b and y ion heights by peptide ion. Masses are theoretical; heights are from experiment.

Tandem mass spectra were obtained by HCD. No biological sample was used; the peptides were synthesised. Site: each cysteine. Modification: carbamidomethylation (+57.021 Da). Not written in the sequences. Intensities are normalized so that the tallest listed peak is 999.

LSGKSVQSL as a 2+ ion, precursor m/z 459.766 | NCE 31
Mz=132.102, ab=629, id=y1
Mz=201.123, ab=460, id=b2
Mz=219.134, ab=939, id=y2
Mz=347.193, ab=90, id=y3
Mz=386.240, ab=110, id=b4
Mz=473.272, ab=120, id=b5
Mz=572.340, ab=160, id=b6
Mz=661.388, ab=100, id=y6
Mz=700.399, ab=310, id=b7
Mz=718.409, ab=559, id=y7
Mz=787.431, ab=270, id=b8
Mz=805.441, ab=999, id=y8

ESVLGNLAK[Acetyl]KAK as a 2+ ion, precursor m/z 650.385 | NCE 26
Mz=147.113, ab=90, id=y1
Mz=217.082, ab=140, id=b2
Mz=218.150, ab=110, id=y2
Mz=316.150, ab=380, id=b3
Mz=346.245, ab=120, id=y3
Mz=429.234, ab=70, id=b4
Mz=436.272, ab=100, id=y8(2+)
Mz=486.256, ab=10, id=b5
Mz=492.814, ab=430, id=y9(2+)
Mz=516.350, ab=110, id=y4
Mz=542.348, ab=330, id=y10(2+)
Mz=585.864, ab=210, id=y11(2+)
Mz=587.388, ab=200, id=y5
Mz=600.299, ab=20, id=b6
Mz=700.472, ab=120, id=y6
Mz=713.383, ab=30, id=b7
Mz=814.515, ab=180, id=y7
Mz=871.536, ab=999, id=y8
Mz=954.525, ab=30, id=b9
Mz=984.620, ab=480, id=y9
Mz=1083.688, ab=50, id=y10
Mz=1153.658, ab=90, id=b11

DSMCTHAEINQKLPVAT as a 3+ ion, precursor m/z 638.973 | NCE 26
Mz=120.066, ab=999, id=y1
Mz=191.103, ab=508, id=y2
Mz=203.066, ab=229, id=b2
Mz=334.107, ab=16, id=b3
Mz=387.224, ab=197, id=y4
Mz=435.756, ab=49, id=y8(2+)
Mz=466.665, ab=49, id=b8(2+)
Mz=492.298, ab=33, id=y9(2+)
Mz=494.137, ab=16, id=b4
Mz=500.308, ab=49, id=y5
Mz=523.208, ab=33, id=b9(2+)
Mz=580.229, ab=49, id=b10(2+)
Mz=628.403, ab=98, id=y6
Mz=644.258, ab=49, id=b11(2+)
Mz=660.867, ab=33, id=y12(2+)
Mz=708.306, ab=49, id=b12(2+)
Mz=711.391, ab=49, id=y13(2+)
Mz=732.244, ab=49, id=b6
Mz=756.461, ab=49, id=y7
Mz=764.848, ab=442, id=b13(2+)
Mz=791.406, ab=197, id=y14(2+)
Mz=803.281, ab=65, id=b7
Mz=813.374, ab=115, id=b14(2+)
Mz=856.927, ab=213, id=y15(2+)
Mz=862.908, ab=753, id=b15(2+)
Mz=870.504, ab=98, id=y8
Mz=898.427, ab=590, id=b16(2+)
Mz=932.324, ab=279, id=b8
Mz=1045.408, ab=180, id=b9
Mz=1159.451, ab=65, id=b10
Mz=1287.509, ab=82, id=b11

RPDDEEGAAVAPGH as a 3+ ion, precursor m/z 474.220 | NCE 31
Mz=156.077, ab=330, id=y1
Mz=213.098, ab=150, id=y2
Mz=240.632, ab=30, id=y5(2+)
Mz=254.161, ab=50, id=b2
Mz=276.150, ab=20, id=y6(2+)
Mz=310.151, ab=999, id=y3
Mz=369.188, ab=40, id=b3
Mz=371.654, ab=60, id=b6(2+)
Mz=381.188, ab=549, id=y4
Mz=400.164, ab=100, id=b7(2+)
Mz=435.683, ab=90, id=b8(2+)
Mz=471.202, ab=20, id=b9(2+)
Mz=480.257, ab=150, id=y5
Mz=484.215, ab=140, id=b4
Mz=551.294, ab=130, id=y6
Mz=613.258, ab=220, id=b5
Mz=622.331, ab=20, id=y7
Mz=679.352, ab=10, id=y8
Mz=742.300, ab=100, id=b6
Mz=799.322, ab=490, id=b7
Mz=870.359, ab=330, id=b8
Mz=941.396, ab=240, id=b9
Mz=1040.464, ab=10, id=b10

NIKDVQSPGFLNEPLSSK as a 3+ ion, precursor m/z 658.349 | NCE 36
Mz=147.113, ab=130, id=y1
Mz=228.134, ab=230, id=b2
Mz=234.145, ab=140, id=y2
Mz=321.177, ab=360, id=y3
Mz=349.695, ab=10, id=b6(2+)
Mz=356.229, ab=20, id=b3
Mz=393.211, ab=10, id=b7(2+)
Mz=434.261, ab=70, id=y4
Mz=444.245, ab=10, id=y8(2+)
Mz=470.248, ab=20, id=b9(2+)
Mz=471.256, ab=250, id=b4
Mz=531.314, ab=999, id=y5
Mz=570.325, ab=140, id=b5
Mz=594.817, ab=100, id=y11(2+)
Mz=638.333, ab=20, id=y12(2+)
Mz=657.346, ab=30, id=b12(2+)
Mz=660.356, ab=160, id=y6
Mz=698.383, ab=110, id=b6
Mz=774.399, ab=450, id=y7
Mz=785.415, ab=150, id=b7
Mz=870.452, ab=30, id=b16(2+)
Mz=873.457, ab=10, id=y16(2+)
Mz=887.483, ab=280, id=y8
Mz=939.489, ab=110, id=b9
Mz=1034.552, ab=70, id=y9
Mz=1086.558, ab=30, id=b10
Mz=1091.573, ab=170, id=y10
Mz=1188.626, ab=80, id=y11
Mz=1275.658, ab=10, id=y12

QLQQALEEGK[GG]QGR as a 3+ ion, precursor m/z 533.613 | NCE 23
Mz=175.119, ab=40, id=y1
Mz=232.140, ab=150, id=y2
Mz=242.150, ab=220, id=b2
Mz=301.672, ab=80, id=y4(2+)
Mz=330.183, ab=310, id=y5(2+)
Mz=360.199, ab=230, id=y3
Mz=370.208, ab=130, id=b3
Mz=394.704, ab=320, id=y6(2+)
Mz=459.225, ab=450, id=y7(2+)
Mz=498.267, ab=90, id=b4
Mz=515.767, ab=619, id=y8(2+)
Mz=551.286, ab=999, id=y9(2+)
Mz=569.304, ab=210, id=b5
Mz=602.337, ab=100, id=y4
Mz=615.315, ab=829, id=y10(2+)
Mz=620.320, ab=30, id=b10(2+)
Mz=659.358, ab=420, id=y5
Mz=679.345, ab=639, id=y11(2+)
Mz=682.388, ab=100, id=b6
Mz=735.887, ab=120, id=y12(2+)
Mz=788.401, ab=320, id=y6
Mz=811.431, ab=80, id=b7
Mz=917.444, ab=240, id=y7
Mz=940.473, ab=30, id=b8
Mz=1030.528, ab=40, id=y8
Mz=1101.565, ab=30, id=y9

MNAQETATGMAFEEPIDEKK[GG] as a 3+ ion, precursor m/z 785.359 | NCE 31
Mz=246.091, ab=240, id=b2
Mz=261.156, ab=130, id=y1
Mz=317.128, ab=150, id=b3
Mz=389.251, ab=200, id=y2
Mz=422.232, ab=350, id=y6(2+)
Mz=445.186, ab=70, id=b4
Mz=518.293, ab=230, id=y3
Mz=574.229, ab=70, id=b5
Mz=624.809, ab=20, id=y9(2+)
Mz=633.320, ab=320, id=y4
Mz=675.277, ab=30, id=b6
Mz=746.404, ab=100, id=y5
Mz=843.457, ab=999, id=y6
Mz=847.361, ab=20, id=b8
Mz=904.383, ab=150, id=b9
Mz=972.500, ab=170, id=y7
Mz=1035.423, ab=50, id=b10
Mz=1101.542, ab=130, id=y8
Mz=1106.460, ab=80, id=b11
Mz=1248.611, ab=100, id=y9
Mz=1319.648, ab=50, id=y10
Mz=1507.710, ab=20, id=y12

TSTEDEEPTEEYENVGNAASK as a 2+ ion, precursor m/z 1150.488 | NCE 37
Mz=147.113, ab=120, id=y1
Mz=189.087, ab=230, id=b2
Mz=234.145, ab=420, id=y2
Mz=290.135, ab=60, id=b3
Mz=305.182, ab=290, id=y3
Mz=376.219, ab=280, id=y4
Mz=419.177, ab=70, id=b4
Mz=490.262, ab=180, id=y5
Mz=534.204, ab=150, id=b5
Mz=547.283, ab=999, id=y6
Mz=646.352, ab=310, id=y7
Mz=663.247, ab=70, id=b6
Mz=754.847, ab=20, id=y14(2+)
Mz=760.395, ab=340, id=y8
Mz=792.289, ab=40, id=b7
Mz=889.437, ab=190, id=y9
Mz=1052.501, ab=190, id=y10
Mz=1181.543, ab=100, id=y11
Mz=1310.586, ab=60, id=y12
Mz=1411.634, ab=30, id=y13
Mz=1508.686, ab=270, id=y14
Mz=1881.798, ab=10, id=y17

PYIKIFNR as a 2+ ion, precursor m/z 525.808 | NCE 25
Mz=175.119, ab=60, id=y1
Mz=261.123, ab=999, id=b2
Mz=289.162, ab=40, id=y2
Mz=339.208, ab=50, id=y5(2+)
Mz=374.207, ab=430, id=b3
Mz=395.750, ab=230, id=y6(2+)
Mz=436.230, ab=330, id=y3
Mz=477.282, ab=440, id=y7(2+)
Mz=502.302, ab=160, id=b4
Mz=549.314, ab=679, id=y4
Mz=615.386, ab=120, id=b5
Mz=677.409, ab=859, id=y5
Mz=762.455, ab=20, id=b6
Mz=790.493, ab=819, id=y6
Mz=876.498, ab=20, id=b7
Mz=953.557, ab=150, id=y7

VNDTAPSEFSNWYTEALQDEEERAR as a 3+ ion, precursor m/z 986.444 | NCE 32
Mz=175.119, ab=111, id=y1
Mz=214.119, ab=111, id=b2
Mz=246.156, ab=28, id=y2
Mz=266.154, ab=28, id=y4(2+)
Mz=329.146, ab=125, id=b3
Mz=402.257, ab=28, id=y3
Mz=430.193, ab=55, id=b4
Mz=501.230, ab=55, id=b5
Mz=531.300, ab=55, id=y4
Mz=660.342, ab=28, id=y5
Mz=723.845, ab=14, id=y12(2+)
Mz=789.385, ab=111, id=y6
Mz=805.376, ab=55, id=y13(2+)
Mz=814.358, ab=14, id=b8
Mz=898.416, ab=55, id=y14(2+)
Mz=904.412, ab=28, id=y7
Mz=955.437, ab=42, id=y15(2+)
Mz=998.953, ab=111, id=y16(2+)
Mz=1032.470, ab=14, id=y8
Mz=1072.488, ab=125, id=y17(2+)
Mz=1137.009, ab=55, id=y18(2+)
Mz=1180.525, ab=111, id=y19(2+)
Mz=1216.592, ab=42, id=y10
Mz=1229.051, ab=999, id=y20(2+)
Mz=1264.570, ab=139, id=y21(2+)
Mz=1315.094, ab=69, id=y22(2+)
Mz=1372.607, ab=69, id=y23(2+)

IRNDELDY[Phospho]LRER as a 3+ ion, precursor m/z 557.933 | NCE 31
Mz=175.119, ab=240, id=y1
Mz=230.635, ab=190, id=y3(2+)
Mz=270.192, ab=50, id=b2
Mz=287.177, ab=140, id=y4(2+)
Mz=304.162, ab=80, id=y2
Mz=314.656, ab=40, id=b5(2+)
Mz=384.235, ab=30, id=b3
Mz=408.692, ab=999, id=y5(2+)
Mz=428.712, ab=20, id=b7(2+)
Mz=460.263, ab=40, id=y3
Mz=466.205, ab=80, id=y6(2+)
Mz=499.262, ab=340, id=b4
Mz=522.747, ab=260, id=y7(2+)
Mz=550.226, ab=30, id=b8(2+)
Mz=573.347, ab=10, id=y4
Mz=587.269, ab=300, id=y8(2+)
Mz=628.305, ab=420, id=b5
Mz=644.782, ab=90, id=y9(2+)
Mz=684.819, ab=110, id=b10(2+)
Mz=701.804, ab=320, id=y10(2+)
Mz=741.389, ab=70, id=b6
Mz=749.340, ab=200, id=b11(2+)
Mz=779.854, ab=10, id=y11(2+)
Mz=816.376, ab=60, id=y5
Mz=856.416, ab=480, id=b7
Mz=931.403, ab=90, id=y6
Mz=1044.487, ab=10, id=y7
Mz=1099.446, ab=60, id=b8
Mz=1212.530, ab=20, id=b9